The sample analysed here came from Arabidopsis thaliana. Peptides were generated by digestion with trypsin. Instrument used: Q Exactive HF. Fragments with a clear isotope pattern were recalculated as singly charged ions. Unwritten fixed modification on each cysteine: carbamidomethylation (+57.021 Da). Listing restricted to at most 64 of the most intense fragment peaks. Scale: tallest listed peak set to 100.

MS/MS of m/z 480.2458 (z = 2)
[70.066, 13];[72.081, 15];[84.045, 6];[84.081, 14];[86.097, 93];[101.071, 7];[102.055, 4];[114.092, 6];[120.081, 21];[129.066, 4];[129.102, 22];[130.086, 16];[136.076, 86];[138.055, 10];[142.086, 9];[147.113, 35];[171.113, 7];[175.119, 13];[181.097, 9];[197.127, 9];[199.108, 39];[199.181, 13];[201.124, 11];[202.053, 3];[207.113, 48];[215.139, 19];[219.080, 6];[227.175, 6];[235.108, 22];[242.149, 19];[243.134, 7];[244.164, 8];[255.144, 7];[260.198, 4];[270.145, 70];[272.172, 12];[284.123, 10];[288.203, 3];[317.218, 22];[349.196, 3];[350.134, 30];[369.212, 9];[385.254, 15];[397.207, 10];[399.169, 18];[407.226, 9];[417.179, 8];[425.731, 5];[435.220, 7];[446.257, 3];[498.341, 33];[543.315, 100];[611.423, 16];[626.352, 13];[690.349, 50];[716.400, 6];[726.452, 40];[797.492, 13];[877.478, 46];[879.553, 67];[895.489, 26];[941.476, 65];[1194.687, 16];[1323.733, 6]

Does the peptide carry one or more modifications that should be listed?
Yes, as follows: formylation on the N-terminus and oxidation on M4.

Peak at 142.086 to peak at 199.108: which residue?
With a residue mass of 57.021, glycine (G) matches the gap of 57.022.

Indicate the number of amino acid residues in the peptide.
Residues: 9.

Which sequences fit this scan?
(+27.99)-LGAM(+15.99)PEGLK
P(correct): 85%

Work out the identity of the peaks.
70.066	immonium P
84.045	immonium E-H2O
84.081	immonium K-NH3
86.097	immonium L/I
102.055	immonium E
114.092	a1+
129.102	y1-H2O+
130.086	y1-NH3+
142.086	b1+
147.113	y1+
171.113	a2+
181.097	b2-H2O+
199.108	b2+
242.149	a3+
260.198	y2+
270.145	b3+
284.123	int(PEG)
317.218	y3+
397.207	int(PEGL)
399.169	b4-H2O+
417.179	b4+
446.257	y4+
543.315	y5+
626.352	y6-CH4SO+
690.349	y6+

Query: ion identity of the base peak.
The identity of the m/z 543.315 peak is y5+: the last 5 residues (PEGLK), charge 1+.

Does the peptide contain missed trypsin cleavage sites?
None.

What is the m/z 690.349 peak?
m/z: 690.349 | Ion: y6+ | Description: the last 6 residues (MPEGLK), charge 1+

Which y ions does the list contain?
y1, y2, y3, y4, y5 and y6.